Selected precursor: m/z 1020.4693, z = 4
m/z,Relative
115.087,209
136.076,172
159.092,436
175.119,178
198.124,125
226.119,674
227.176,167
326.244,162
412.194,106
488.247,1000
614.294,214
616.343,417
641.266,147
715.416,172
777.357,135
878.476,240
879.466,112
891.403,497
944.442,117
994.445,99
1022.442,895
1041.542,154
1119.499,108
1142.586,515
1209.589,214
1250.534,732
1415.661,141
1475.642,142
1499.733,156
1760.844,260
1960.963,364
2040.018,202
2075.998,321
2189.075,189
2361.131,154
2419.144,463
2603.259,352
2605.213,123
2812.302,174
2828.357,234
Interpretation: SLEHFYNMPMPQWGGDLN[Deamidated]SLNFDEITYYVKPSER, 85% / SLEHFYNMPMPQWGGDLNSLN[Deamidated]FDEITYYVKPSER, 5%
The doubt is over which residue is modified.
Mods: deamidation on N18
Elemental formula: C185H264N44O57S2
Calculated monoisotopic mass: 4077.8553 Da
Mass error: -1.8 ppm
Explained intensity: 79%
Cleavages seen: 21 of 33
Protein match: Iron-sulfur cluster assembly protein SufB (sufB, O32162)
Position in protein: 54-87
Taxon: Bacillus subtilis
Precursor neutral mass: 4077.848 Da
Interpreted peaks (top candidate): y1 = 175.119, y4 = 488.247, y5 = 616.343, y6 = 715.416, y7 = 878.476, y8 = 1041.542, y9 = 1142.586, y12 = 1499.733, y14 = 1760.844, y16 = 1960.963, y17 = 2075.998, y18 = 2189.075, y20 = 2361.131, y21++ = 1209.589, b5 = 614.294, b6 = 777.357, b7 = 891.403, b8 = 1022.442, b9 = 1119.499, b10 = 1250.534, b12 = 1475.642, y24-NH3 = 2812.302, a8 = 994.445, int(PQ-CO) = 198.124, int(PQ) = 226.119, int(PQWGGD) = 641.266, Imm-Y = 136.076, Imm-W = 159.092

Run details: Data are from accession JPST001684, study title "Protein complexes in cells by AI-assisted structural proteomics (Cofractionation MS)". The sample is from Bacillus subtilis subsp. subtilis str. 168. Experimental condition: strain: 168. Cleavage enzyme: trypsin. For these measurements the instrument was Q Exactive.